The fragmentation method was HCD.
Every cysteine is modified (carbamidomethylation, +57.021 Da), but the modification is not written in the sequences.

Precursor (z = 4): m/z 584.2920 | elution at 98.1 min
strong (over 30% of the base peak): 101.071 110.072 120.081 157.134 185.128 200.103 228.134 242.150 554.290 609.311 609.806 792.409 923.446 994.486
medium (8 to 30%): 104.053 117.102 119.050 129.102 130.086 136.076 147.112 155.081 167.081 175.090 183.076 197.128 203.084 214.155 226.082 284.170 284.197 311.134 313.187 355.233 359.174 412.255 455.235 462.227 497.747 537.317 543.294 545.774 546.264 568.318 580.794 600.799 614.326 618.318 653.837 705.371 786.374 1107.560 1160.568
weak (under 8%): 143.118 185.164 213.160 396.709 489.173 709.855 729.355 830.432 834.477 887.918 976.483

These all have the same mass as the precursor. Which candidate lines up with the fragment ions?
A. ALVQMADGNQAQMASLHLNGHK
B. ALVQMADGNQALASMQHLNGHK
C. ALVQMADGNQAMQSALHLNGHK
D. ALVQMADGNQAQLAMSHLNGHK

D (ALVQMADGNQAQLAMSHLNGHK).

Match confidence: 0.99
What each peak is: a2 157.134; b2 185.128; Imm-H 110.072; internal VQ 228.134; internal QL 242.150; Imm-Q 101.071; y9 994.486; y11-NH3 2+ 609.806; y7 792.409; y10 2+ 554.290; y8 923.446; y11-H2O 2+ 609.311; internal QA 200.103; Imm-M 104.053; y9 2+ 497.747; y12 2+ 653.837; b3 284.197; y8 2+ 462.227; y4 455.235; y1-H2O 129.102; y1 147.112; y6 705.371; y10 1107.560; b4 412.255; b8 786.374; internal MA 203.084; y5 568.318; b5 543.294; internal QL-CO 214.155; y10-NH3 2+ 545.774; y11 2+ 618.318; internal AQL 313.187; internal MA-CO 175.090; b6 614.326; y1-NH3 130.086; internal VQM 359.174; y2 284.170; y7 2+ 396.709; internal LV 213.160; b7 729.355; internal LV-CO 185.164; y17-NH3 2+ 887.918; y9-H2O 976.483